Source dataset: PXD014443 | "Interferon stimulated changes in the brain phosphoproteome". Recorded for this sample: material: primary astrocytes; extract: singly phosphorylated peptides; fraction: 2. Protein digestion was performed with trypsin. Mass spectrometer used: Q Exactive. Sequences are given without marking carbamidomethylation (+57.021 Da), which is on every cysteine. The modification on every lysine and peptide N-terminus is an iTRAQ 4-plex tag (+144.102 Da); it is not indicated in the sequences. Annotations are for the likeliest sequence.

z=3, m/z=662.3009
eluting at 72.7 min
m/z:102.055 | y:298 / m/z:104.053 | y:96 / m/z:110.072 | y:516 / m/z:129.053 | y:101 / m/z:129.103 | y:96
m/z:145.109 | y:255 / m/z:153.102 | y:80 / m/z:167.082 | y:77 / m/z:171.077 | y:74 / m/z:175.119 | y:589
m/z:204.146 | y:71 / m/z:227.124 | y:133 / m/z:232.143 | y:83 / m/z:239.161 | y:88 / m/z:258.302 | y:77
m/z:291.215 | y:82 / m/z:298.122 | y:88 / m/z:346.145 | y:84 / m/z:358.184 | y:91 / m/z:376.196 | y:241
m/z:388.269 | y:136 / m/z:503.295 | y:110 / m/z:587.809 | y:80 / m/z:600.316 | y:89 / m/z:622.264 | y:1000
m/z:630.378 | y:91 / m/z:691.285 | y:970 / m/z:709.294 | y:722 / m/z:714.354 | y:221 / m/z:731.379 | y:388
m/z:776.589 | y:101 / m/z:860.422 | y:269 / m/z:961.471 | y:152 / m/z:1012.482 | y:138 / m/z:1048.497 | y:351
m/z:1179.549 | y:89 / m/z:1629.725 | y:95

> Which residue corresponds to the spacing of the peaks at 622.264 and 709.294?
The gap is 87.030, which matches serine (S), residue mass 87.032.

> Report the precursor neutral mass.
1983.881 Da, obtained as 3 × (m/z − 1.00728).

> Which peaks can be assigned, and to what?
175.119 y1+ +R | 503.295 y4+ +SQL | 731.379 y6+ +NN | 860.422 y7+ +E | 961.471 y8+ +T | 1048.497 y9+ +S | 1179.549 y10+ +M | 232.143 b1+ +S | 376.196 b3+ +GS | 622.264 b5+ +MD | 709.294 b6+ +S | 600.316 y5-NH3+ | 714.354 y6-NH3+ | 358.184 b3-H2O+ | 691.285 b6-H2O+ | 204.146 a1+ | 102.055 imm. E | 104.053 imm. M | 145.109 tag ion

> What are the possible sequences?
SGSMDSPMSTENNSQLR
Match probability: 99%

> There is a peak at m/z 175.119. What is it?
That's y1+ at m/z 175.119, in other words the last residue (R), charge 1+.

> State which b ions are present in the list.
b1, b3, b5 and b6.